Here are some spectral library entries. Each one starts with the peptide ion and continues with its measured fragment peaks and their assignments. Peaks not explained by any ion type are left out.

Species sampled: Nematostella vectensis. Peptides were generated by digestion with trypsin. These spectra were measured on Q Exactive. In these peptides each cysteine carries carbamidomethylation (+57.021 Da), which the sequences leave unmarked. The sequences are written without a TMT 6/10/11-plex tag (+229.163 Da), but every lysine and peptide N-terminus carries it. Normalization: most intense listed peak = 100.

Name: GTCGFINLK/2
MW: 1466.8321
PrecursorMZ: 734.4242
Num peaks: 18
120.081 6 Imm-F
230.170 100 whole tag
287.191 7 b1
360.244 5 a2
376.274 42 y1
388.238 7 b2
489.358 24 y2
548.269 6 b3
603.401 18 y3
605.289 7 b4
716.484 9 y4
724.362 12 a5
752.356 19 b5
837.444 5 a6
865.441 13 b6
920.573 6 y6
979.484 22 b7
1080.609 5 y7
Confidence: 99%

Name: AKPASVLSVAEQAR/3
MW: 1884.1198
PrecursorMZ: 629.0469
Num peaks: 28
101.071 17 Imm-Q
158.091 18 y1-NH3
175.118 69 y1
230.169 100 whole tag
301.206 22 b1
374.213 30 y3
574.292 30 y5
658.462 61 b2
673.360 21 y6
760.391 72 y7
798.557 23 a4
826.552 28 b4
873.475 45 y8
885.590 23 a5
913.584 79 b5
972.543 15 y9
984.657 60 a6
1012.651 81 b6
1059.576 19 y10
1125.734 63 b7
1194.756 42 b8-H2O
1212.767 78 b8
1227.663 62 y12
1293.823 29 b9-H2O
1311.833 20 b9
1382.872 28 b10
1511.912 20 b11
1584.918 21 y13
Confidence: 99%